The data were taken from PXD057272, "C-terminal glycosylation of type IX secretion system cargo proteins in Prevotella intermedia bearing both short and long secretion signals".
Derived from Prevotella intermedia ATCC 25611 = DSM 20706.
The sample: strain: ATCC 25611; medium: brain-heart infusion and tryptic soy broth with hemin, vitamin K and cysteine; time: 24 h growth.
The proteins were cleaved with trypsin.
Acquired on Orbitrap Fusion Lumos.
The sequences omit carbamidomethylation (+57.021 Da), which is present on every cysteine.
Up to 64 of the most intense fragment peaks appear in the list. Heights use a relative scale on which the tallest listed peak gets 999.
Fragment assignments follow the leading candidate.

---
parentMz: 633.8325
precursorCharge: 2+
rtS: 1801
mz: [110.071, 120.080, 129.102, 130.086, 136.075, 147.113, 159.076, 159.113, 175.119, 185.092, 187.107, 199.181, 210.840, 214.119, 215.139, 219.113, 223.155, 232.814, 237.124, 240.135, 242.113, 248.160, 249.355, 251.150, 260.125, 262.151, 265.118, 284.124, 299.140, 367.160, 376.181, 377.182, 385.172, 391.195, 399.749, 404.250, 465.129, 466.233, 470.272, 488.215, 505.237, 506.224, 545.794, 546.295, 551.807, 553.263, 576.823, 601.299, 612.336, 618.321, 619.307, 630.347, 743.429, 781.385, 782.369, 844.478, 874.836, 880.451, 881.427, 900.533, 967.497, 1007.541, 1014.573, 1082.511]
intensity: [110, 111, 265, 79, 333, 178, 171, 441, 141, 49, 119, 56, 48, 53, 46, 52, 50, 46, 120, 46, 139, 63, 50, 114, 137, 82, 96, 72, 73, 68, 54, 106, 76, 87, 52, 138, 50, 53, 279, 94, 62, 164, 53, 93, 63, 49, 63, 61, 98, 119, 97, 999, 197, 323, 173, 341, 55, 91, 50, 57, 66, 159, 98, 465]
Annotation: y1-18 (129.102); y1-17 (130.086); imm. Y (136.075); y1 (147.113); b2 (159.076); int(TI) (215.139); int(TY-28) (237.124); b3-18 (242.113); b3 (260.125); int(TY) (265.118); int(PEG) (284.124); int(PEGT) (385.172); y4 (404.250); b5-18 (506.224); y10-18(2+) (545.794); y6-18 (612.336); b6-18 (619.307); y6 (630.347); y7 (743.429); y8 (844.478); y9 (1007.541)
First choice: TGTYTIPEGTVK [very strong]
Modified residues: none
Mass error: +0.1 ppm
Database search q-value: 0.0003
Residues the ladder does not order: T1-G2, P7-E8, G9-V11